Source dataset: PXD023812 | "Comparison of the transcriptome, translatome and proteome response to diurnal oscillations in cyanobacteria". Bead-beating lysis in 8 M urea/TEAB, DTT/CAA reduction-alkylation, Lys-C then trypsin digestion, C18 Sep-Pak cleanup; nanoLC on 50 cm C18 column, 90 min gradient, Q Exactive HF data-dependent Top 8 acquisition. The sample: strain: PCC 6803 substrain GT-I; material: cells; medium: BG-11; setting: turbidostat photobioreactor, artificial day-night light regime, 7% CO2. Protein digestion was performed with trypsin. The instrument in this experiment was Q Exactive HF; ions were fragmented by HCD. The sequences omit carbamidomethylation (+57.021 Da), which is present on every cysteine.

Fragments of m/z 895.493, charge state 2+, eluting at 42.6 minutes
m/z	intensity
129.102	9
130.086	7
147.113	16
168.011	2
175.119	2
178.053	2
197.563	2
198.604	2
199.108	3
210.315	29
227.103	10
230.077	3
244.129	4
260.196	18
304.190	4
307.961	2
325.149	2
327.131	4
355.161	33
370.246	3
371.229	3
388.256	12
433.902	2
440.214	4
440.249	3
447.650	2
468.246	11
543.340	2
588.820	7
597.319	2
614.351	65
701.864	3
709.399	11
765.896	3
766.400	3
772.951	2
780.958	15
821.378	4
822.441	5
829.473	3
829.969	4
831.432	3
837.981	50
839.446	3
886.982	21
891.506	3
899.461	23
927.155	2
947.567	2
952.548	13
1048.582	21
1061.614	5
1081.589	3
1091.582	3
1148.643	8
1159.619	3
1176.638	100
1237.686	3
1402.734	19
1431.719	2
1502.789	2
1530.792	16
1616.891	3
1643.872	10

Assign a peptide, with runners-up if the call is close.
DNPLLREPLQPEQIK
Confidence: 99%

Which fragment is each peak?
y1-H2O	129.102
y1-NH3	130.086
y1	147.113
int(EP-CO)	199.108
int(EP)	227.103
b2	230.077
y2	260.196
b3	327.131
int(QPE)	355.161
y3-H2O	370.246
y3-NH3	371.229
y3	388.256
b4	440.214
b8++	468.246
b10++	588.820
y5-NH3	597.319
y5	614.351
b12++	701.864
b6	709.399
b13++	765.896
b13++ iso1	766.400
y13++	780.958
b14++	822.441
y14-NH3++	829.473
y14-NH3++ iso1	829.969
y14++	837.981
p-NH3++	886.982
y8	952.548
b9	1048.582
y9	1081.589
a10	1148.643
b10-NH3	1159.619
b10	1176.638
y10	1237.686
b12	1402.734
a13	1502.789
b13	1530.792
b14	1643.872

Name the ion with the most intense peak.
Ion b10 is the peak at m/z 1176.638: the first 10 residues (DNPLLREPLQ), charge 1+.

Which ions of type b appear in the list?
b2, b3, b4, b6, b8, b9, b10, b12, b13 and b14.

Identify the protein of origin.
Probable phosphoketolase (slr0453, P74690), residues 50 to 64.

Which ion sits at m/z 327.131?
The signal at m/z 327.131 is annotated b3: the first 3 residues (DNP), charge 1+.